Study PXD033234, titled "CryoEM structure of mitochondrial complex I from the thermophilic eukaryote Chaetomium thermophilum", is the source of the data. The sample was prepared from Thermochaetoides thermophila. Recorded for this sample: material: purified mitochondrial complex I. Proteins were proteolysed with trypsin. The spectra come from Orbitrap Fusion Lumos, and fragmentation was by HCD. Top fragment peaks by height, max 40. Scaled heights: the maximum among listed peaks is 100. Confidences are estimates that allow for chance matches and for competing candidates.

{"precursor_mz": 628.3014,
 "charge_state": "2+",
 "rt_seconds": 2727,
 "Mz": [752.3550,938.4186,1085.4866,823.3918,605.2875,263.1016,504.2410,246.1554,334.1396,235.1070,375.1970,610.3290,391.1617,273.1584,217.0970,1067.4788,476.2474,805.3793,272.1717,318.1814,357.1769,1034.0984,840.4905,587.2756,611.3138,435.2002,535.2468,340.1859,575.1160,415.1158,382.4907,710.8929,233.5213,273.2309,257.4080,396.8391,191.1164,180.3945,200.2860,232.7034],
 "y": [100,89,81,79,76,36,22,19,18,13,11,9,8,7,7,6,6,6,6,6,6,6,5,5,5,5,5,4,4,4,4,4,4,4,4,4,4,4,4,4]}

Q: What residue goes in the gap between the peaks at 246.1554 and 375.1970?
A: Subtraction gives 129.0416, which matches the residue mass of glutamate (E) (129.0426).

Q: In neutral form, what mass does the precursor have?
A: A neutral mass of 1254.588 Da follows from (m/z − 1.00728) × 2.

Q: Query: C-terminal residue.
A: Arginine, i.e. R.

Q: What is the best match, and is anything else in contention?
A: GIFDAFTEEAR
Match confidence: confident, 99%

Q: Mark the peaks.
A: FD-CO internal (235.11); y2 (246.16); FD internal (263.10); b3 (318.18); FDA internal (334.14); y3 (375.20); a5 (476.25); b5 (504.24); y5-H2O (587.28); y5 (605.29); b7 (752.36); y7-H2O (805.38); y7 (823.39); y8 (938.42); y9-H2O (1067.48); y9 (1085.49)

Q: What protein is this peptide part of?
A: Pentatricopeptide repeat-containing protein (CTHT_0071570, G0SFP2, Chaetomium thermophilum), residues 748 to 758.

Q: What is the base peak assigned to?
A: m/z 752.3550: b7, the first 7 residues (GIFDAFT), charge 1+.

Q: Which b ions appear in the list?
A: b3, b5 and b7.